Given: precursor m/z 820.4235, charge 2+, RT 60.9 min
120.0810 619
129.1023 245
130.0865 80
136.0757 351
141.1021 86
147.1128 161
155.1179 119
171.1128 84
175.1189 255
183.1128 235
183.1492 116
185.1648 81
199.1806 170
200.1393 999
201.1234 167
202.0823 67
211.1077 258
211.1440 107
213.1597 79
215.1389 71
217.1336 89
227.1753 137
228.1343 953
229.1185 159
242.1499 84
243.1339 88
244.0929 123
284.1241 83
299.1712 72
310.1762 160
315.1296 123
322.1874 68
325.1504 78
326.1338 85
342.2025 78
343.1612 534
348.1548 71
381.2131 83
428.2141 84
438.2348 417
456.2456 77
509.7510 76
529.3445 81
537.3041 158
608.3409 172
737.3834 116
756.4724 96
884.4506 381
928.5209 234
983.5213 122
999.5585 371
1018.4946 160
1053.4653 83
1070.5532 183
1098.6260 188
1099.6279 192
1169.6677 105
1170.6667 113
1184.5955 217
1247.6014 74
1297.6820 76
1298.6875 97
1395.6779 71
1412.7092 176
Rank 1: NLDLNSVFEAVGAYK (very high, 99%)
Share of listed intensity explained: 66%
Bonds covered: 13 of 14
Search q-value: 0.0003
Fragment assignments:
147.1128,y1
310.1762,y2
381.2131,y3
438.2348,y4
537.3041,y5
608.3409,y6
737.3834,y7
884.4506,y8
983.5213,y9
1070.5532,y10
1184.5955,y11
1297.6820,y12
1412.7092,y13
228.1343,b2
343.1612,b3
456.2456,b4
129.1023,y1-H2O
130.0865,y1-NH3
1395.6779,y13-NH3
211.1077,b2-NH3
325.1504,b3-H2O
326.1338,b3-NH3
200.1393,a2
171.1128,int AV
201.1234,int LD-CO
202.0823,int NS
229.1185,int LD
299.1712,int AVGA
342.2025,int LDL
348.1548,int FEA
120.0810,imm F
136.0757,imm Y
1298.6875,y12 iso1

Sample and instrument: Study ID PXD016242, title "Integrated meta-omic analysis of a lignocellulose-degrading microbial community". Recorded for this sample: organism: SEM1b microbial consortium (Ruminiclostridium thermocellum, Coprothermobacter proteolyticus, Methanothermobacter thermautotrophicus and others); material: cells from culture; medium: spruce cellulose medium; time: 23 h. Digestion enzyme: trypsin. The peptide ions were fragmented by HCD; the mass spectrometer was Q Exactive.